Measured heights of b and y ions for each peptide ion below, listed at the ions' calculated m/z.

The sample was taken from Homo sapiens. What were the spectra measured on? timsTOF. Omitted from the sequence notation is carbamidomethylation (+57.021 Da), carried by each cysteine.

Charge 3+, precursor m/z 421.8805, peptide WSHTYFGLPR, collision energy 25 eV
272.172, 31 [y2]
295.176, 44 [y5^2+]
385.256, 13 [y3]
411.178, 19 [b3]
442.277, 100 [y4]
495.761, 27 [y8^2+]
512.225, 44 [b4]
545.261, 26 [b9^2+]
589.346, 37 [y5]
675.289, 15 [b5]
752.409, 32 [y6]
822.357, 11 [b6]
853.457, 15 [y7]
879.378, 21 [b7]

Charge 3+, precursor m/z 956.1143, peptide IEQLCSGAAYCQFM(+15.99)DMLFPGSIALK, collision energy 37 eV
331.234, 92 [y3]
484.277, 32 [b4]
588.372, 87 [y6]
596.326, 100 [y11^2+]
644.307, 30 [b5]
685.424, 45 [y7]
832.493, 72 [y8]
859.398, 17 [b8]
945.577, 51 [y9]
1076.617, 19 [y10]
1093.498, 19 [b10]
1191.644, 35 [y11]
1192.033, 56 [y21^2+]

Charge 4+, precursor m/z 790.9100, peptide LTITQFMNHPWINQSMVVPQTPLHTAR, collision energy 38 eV
215.139, 15 [b2]
246.156, 10 [y2]
299.177, 21 [y5^2+]
328.223, 14 [b3]
347.204, 10 [y3]
398.227, 25 [y7^2+]
429.271, 16 [b4]
484.263, 25 [y4]
510.783, 100 [y9^2+]
543.774, 16 [b9^2+]
557.329, 14 [b5]
560.317, 14 [y10^2+]
597.347, 12 [y5]
609.851, 12 [y11^2+]
675.372, 7 [y12^2+]
685.340, 6 [b11^2+]
694.399, 42 [y6]
704.398, 7 [b6]
718.888, 15 [y13^2+]
741.882, 15 [b12^2+]
782.917, 11 [y14^2+]
795.447, 20 [y7]
798.903, 11 [b13^2+]
835.438, 16 [b7]
839.938, 16 [y15^2+]
862.932, 19 [b14^2+]
896.480, 11 [y16^2+]
906.448, 8 [b15^2+]
923.506, 11 [y8]
949.481, 12 [b8]
971.969, 12 [b16^2+]
989.520, 10 [y17^2+]
1020.559, 38 [y9]
1021.503, 8 [b17^2+]
1038.046, 15 [y18^2+]
1086.540, 6 [b9]
1106.576, 12 [y19^2+]
1119.627, 6 [y10]
1183.593, 10 [b10]
1218.695, 7 [y11]
1229.118, 10 [y21^2+]
1282.643, 11 [b22^2+]
1302.652, 13 [y22^2+]
1369.672, 6 [b11]
1436.768, 11 [y13]
1482.756, 9 [b12]
1596.799, 5 [b13]

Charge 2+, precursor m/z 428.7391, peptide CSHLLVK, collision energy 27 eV
246.181, 21 [y2]
359.265, 10 [y3]
385.129, 11 [b3]
472.349, 15 [y4]
498.213, 100 [b4]
609.408, 8 [y5]
611.297, 23 [b5]
696.440, 10 [y6]
710.365, 6 [b6]

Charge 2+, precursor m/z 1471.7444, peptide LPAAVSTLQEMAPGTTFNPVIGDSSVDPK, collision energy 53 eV
244.166, 71 [y2]
359.193, 88 [y3]
458.261, 100 [y4]
539.319, 72 [b6]
640.366, 47 [b7]
747.352, 97 [y7]
753.451, 55 [b8]
804.373, 49 [y8]
917.457, 36 [y9]
1010.552, 92 [b10]
1113.579, 52 [y11]
1141.592, 33 [b11]
1212.629, 83 [b12]
1366.703, 39 [b14]
1475.738, 34 [y14]

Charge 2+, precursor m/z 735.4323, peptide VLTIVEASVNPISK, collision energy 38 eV
213.160, 53 [b2]
314.207, 44 [b3]
347.229, 23 [y3]
427.292, 40 [b4]
444.282, 46 [y4]
526.360, 46 [b5]
558.325, 49 [y5]
655.403, 28 [b6]
657.393, 56 [y6]
726.440, 43 [b7]
744.425, 48 [y7]
813.472, 38 [b8]
815.462, 100 [y8]
944.505, 68 [y9]
1026.583, 22 [b10]
1043.573, 34 [y10]
1156.657, 28 [y11]
1257.705, 26 [y12]

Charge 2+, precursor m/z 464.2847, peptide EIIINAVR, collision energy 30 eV
243.134, 28 [b2]
274.187, 23 [y2]
345.224, 28 [y3]
356.218, 13 [b3]
459.267, 84 [y4]
572.352, 98 [y5]
583.345, 17 [b5]
685.436, 100 [y6]
798.520, 8 [y7]

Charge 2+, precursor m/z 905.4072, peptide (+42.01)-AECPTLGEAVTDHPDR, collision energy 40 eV
243.098, 68 [b2]
387.199, 68 [y3]
403.128, 52 [b3]
500.181, 22 [b4]
524.258, 53 [y4]
601.229, 37 [b5]
639.284, 28 [y5]
714.313, 32 [b6]
740.332, 41 [y6]
771.334, 17 [b7]
839.401, 32 [y7]
900.377, 43 [b8]
910.438, 31 [y8]
971.414, 80 [b9]
1039.480, 20 [y9]
1096.502, 100 [y10]
1209.586, 29 [y11]
1310.634, 15 [y12]
1407.686, 29 [y13]
1423.616, 36 [b13]

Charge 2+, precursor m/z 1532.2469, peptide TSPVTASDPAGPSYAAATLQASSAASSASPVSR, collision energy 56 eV
458.272, 100 [y4]
545.304, 70 [y5]
557.293, 34 [b6]
759.352, 75 [b8]
790.405, 93 [y8]
861.442, 65 [y9]
932.480, 26 [y10]
1106.544, 42 [y12]
1402.649, 65 [b15]

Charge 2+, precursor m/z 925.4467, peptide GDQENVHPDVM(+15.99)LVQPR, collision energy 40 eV
544.200, 49 [b5]
643.268, 100 [b6]
780.327, 68 [b7]
877.380, 62 [b8]
1070.566, 40 [y9]
1207.625, 52 [y10]
1578.722, 96 [b14]